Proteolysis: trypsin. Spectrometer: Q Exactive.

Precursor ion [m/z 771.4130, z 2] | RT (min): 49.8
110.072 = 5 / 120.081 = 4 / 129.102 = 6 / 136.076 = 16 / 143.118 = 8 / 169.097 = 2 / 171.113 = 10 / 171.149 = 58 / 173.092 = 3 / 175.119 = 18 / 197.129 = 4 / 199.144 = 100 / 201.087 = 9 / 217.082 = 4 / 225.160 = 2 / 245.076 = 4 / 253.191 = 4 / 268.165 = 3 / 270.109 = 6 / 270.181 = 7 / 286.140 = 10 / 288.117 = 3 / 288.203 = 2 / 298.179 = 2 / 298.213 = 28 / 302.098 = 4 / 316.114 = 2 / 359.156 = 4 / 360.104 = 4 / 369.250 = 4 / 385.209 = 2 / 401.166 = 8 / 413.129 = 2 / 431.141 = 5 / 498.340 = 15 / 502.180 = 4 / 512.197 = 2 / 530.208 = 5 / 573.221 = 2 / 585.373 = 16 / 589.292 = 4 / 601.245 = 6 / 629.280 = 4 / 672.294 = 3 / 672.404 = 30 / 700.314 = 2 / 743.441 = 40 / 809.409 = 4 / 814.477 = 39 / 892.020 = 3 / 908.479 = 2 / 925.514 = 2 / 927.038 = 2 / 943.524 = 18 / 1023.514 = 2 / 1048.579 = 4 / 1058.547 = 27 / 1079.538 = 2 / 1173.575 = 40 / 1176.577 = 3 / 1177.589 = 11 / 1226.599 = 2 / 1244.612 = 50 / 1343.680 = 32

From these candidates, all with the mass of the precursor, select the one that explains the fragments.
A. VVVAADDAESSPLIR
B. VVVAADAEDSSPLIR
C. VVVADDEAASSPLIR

C, sequence VVVADDEAASSPLIR. Matching b and y ions: 11 for A, 11 for B and 15 for C.

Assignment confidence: secure, 99%
Fragment annotation:
- internal VA-CO, 143.118
- internal VA, 171.113
- a2, 171.149
- internal EA-CO, 173.092
- y1, 175.119
- b2, 199.144
- internal EA, 201.087
- internal DE-CO, 217.082
- internal DE, 245.076
- internal VVA, 270.181
- internal VAD, 286.140
- y2, 288.203
- internal SPL, 298.179
- b3, 298.213
- internal ADD, 302.098
- internal DEA, 316.114
- internal EAAS, 359.156
- internal DDE, 360.104
- b4, 369.250
- internal VVAD, 385.209
- internal VADD, 401.166
- internal ADDE, 431.141
- y4, 498.340
- y5, 585.373
- y6, 672.404
- y7, 743.441
- y8, 814.477
- y9-H2O, 925.514
- y9, 943.524
- y10, 1058.547
- y11, 1173.575
- y12-H2O, 1226.599
- y12, 1244.612
- y13, 1343.680